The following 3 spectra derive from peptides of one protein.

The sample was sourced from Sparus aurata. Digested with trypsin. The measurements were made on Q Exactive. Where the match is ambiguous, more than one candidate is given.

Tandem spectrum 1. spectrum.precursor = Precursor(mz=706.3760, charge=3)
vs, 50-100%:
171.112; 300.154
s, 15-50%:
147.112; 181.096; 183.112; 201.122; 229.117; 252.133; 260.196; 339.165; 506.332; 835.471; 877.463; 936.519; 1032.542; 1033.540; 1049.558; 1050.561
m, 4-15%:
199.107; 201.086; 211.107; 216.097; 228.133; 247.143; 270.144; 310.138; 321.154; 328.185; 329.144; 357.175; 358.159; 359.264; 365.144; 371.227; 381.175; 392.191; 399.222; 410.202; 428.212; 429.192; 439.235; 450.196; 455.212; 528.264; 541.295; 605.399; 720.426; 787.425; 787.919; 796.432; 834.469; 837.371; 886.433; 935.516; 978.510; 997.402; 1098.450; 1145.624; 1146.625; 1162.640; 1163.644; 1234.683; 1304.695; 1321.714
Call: AVEVEPTASALNTNDVFVLK
Confidence in the match: 0.99
Fragment ions: y1 = 147.112 | b2 = 171.112 | internal PT-H2O = 181.096 | internal PT = 199.107 | internal VE-CO = 201.122 | internal VE-H2O = 211.107 | internal NT = 216.097 | internal LN = 228.133 | internal VE = 229.117 | internal VF = 247.143 | internal PTA-H2O = 252.133 | y2 = 260.196 | internal PTA = 270.144 | b3 = 300.154 | internal VEV = 328.185 | internal NDV = 329.144 | internal PTAS = 357.175 | internal EVE = 358.159 | y3 = 359.264 | a4 = 371.227 | b4 = 399.222 | internal PTASA = 428.212 | internal EVEP = 455.212 | y4 = 506.332 | b5 = 528.264 | internal PTASAL = 541.295 | y5 = 605.399 | y6 = 720.426 | y7 = 834.469 | y8 = 935.516 | y9 = 1049.558 | y10-NH3 = 1145.624 | y10-NH3 isotope = 1146.625 | y10 = 1162.640

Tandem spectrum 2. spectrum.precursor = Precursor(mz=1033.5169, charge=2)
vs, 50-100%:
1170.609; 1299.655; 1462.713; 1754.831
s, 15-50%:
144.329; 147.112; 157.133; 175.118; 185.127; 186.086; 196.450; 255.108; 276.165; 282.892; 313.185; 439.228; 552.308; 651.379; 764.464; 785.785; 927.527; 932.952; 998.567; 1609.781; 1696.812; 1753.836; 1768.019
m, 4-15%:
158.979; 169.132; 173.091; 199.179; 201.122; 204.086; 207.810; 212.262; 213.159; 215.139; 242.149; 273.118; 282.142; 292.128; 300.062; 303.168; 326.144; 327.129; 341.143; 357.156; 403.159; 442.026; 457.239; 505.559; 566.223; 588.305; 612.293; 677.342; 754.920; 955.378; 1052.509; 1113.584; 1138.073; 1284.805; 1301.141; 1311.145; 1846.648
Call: ALQGSFYEGDAYIVLYTR
Confidence in the match: 0.99
Fragment ions: a2 = 157.133 | y1 = 175.118 | b2 = 185.127 | internal QG = 186.086 | internal IV = 213.159 | internal LQ = 242.149 | internal QGS-H2O = 255.108 | internal QGS = 273.118 | y2 = 276.165 | internal GSF = 292.128 | b3 = 313.185 | y3 = 439.228 | b5 = 457.239 | y4 = 552.308 | y5 = 651.379 | y6 = 764.464 | y7 = 927.527 | y8 = 998.567 | y9 = 1113.584 | y10 = 1170.609 | y11 = 1299.655 | y12 = 1462.713 | y13 = 1609.781 | y14 = 1696.812 | y15 = 1753.836 | y15 isotope = 1754.831

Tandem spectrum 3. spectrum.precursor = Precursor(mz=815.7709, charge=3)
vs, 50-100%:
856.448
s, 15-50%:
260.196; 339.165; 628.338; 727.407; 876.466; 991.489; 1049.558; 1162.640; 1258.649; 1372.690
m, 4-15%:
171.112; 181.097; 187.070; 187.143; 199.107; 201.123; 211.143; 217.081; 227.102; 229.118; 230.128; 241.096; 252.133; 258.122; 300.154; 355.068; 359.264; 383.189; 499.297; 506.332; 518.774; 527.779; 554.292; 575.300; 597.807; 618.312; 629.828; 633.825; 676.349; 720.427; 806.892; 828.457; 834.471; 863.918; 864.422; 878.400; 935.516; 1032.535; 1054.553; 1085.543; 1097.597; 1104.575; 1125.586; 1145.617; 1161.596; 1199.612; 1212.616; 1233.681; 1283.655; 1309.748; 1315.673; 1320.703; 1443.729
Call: ATRAVEVEPTASALNTNDVFVLK
Confidence in the match: 0.99
Fragment ions: internal AV = 171.112 | internal PT-H2O = 181.097 | internal PT = 199.107 | internal VE-CO = 201.123 | internal EP = 227.102 | internal VE = 229.118 | y2 = 260.196 | internal AVE = 300.154 | y3 = 359.264 | b5 = 499.297 | y4 = 506.332 | b10-H2O++ = 518.774 | b10++ = 527.779 | b11-H2O++ = 554.292 | b12-H2O++ = 597.807 | b6 = 628.338 | y6 = 720.427 | b7 = 727.407 | a8 = 828.457 | y7 = 834.471 | b8 = 856.448 | y8 = 935.516 | y9-NH3 = 1032.535 | y9 = 1049.558 | b10 = 1054.553 | a11 = 1097.597 | b11 = 1125.586 | y10-NH3 = 1145.617 | y10 = 1162.640 | b12 = 1212.616 | y11 = 1233.681 | b13 = 1283.655 | y12 = 1320.703

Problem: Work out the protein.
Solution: Scinderin like a (scinla, A0A671V506).

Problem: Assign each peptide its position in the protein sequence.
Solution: ALQGSFYEGDAYIVLYTR (34-51), ATRAVEVEPTASALNTNDVFVLK (518-540), AVEVEPTASALNTNDVFVLK (521-540).

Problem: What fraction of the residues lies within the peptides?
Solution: Coverage = 41/794 residues = 5%.